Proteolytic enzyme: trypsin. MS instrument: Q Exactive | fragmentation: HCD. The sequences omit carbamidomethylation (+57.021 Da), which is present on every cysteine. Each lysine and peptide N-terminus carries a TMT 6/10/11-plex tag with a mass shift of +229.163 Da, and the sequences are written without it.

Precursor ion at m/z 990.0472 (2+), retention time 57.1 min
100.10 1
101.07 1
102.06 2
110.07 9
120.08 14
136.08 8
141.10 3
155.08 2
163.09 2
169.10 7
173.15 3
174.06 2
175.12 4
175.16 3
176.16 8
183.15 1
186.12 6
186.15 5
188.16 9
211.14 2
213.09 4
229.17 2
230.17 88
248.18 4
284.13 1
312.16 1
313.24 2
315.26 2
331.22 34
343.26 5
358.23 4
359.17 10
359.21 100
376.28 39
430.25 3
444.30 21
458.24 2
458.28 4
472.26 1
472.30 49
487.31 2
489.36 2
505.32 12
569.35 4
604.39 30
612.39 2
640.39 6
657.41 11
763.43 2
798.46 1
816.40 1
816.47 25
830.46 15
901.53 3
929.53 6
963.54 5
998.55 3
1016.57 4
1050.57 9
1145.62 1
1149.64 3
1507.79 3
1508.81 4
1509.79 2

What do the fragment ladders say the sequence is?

The neutral mass is 1978.080 Da for the 2+ precursor at m/z 990.0472.

y series | from C-terminus | start H2O + H+ (19.018):
y1 376.28: +357.26 = K(+229.16)
y2 505.32: +129.04 = E
y3 604.39: +99.07 = V
y5 816.47: +212.08 = a gap that may be D + P (this step gives no order)
y6 963.54: +147.07 = F
y7 1050.57: +87.03 = S
y8 1149.64: +99.07 = V
y ion 1507.79: +358.15 = residues not identified by this step
Last y -> MH+ (whole peptide): 471.30 = a gap that may be E + L/I, after taking off the terminal +229.16 (this step gives no order)

b series (read from the N-terminus; start 1.007, a proton):
b1 359.21: +358.20 = E with the terminal +229.16
b2 472.30: +113.09 = L/I
b3 569.35: +97.05 = P
b4 640.39: +71.04 = A
b5 830.46: +190.07 = W(+3.99)
b6 929.53: +99.07 = V
b7 1016.57: +87.04 = S

Partial sequence: ELPAW(+3.99)VSF[212.08 Da]VEK. Read L as L or I.

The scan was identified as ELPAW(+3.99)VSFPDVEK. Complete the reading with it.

212.08 Da is PD, whose residues add up to 212.080.
Total: 1978.082 Da calculated, 1978.080 Da from the precursor.

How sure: 90%
Peak labels: 102.06 (immonium E) | 120.08 (immonium F) | 141.10 (int. PA-28) | 169.10 (int. PA) | 183.15 (int. LP-28) | 211.14 (int. LP) | 213.09 (int. PD) | 230.17 (tag ion) | 312.16 (int. PDV) | 331.22 (a1) | 359.17 (int. PAW(+3.99)) | 359.21 (b1) | 376.28 (y1) | 444.30 (a2) | 458.24 (int. PAW(+3.99)V) | 472.30 (b2) | 487.31 (y2-18) | 505.32 (y2) | 569.35 (b3) | 604.39 (y3) | 612.39 (a4) | 640.39 (b4) | 798.46 (y5-18) | 816.47 (y5) | 830.46 (b5) | 901.53 (a6) | 929.53 (b6) | 963.54 (y6) | 998.55 (b7-18) | 1016.57 (b7) | 1050.57 (y7) | 1145.62 (b8-18) | 1149.64 (y8) | 1507.79 (y11)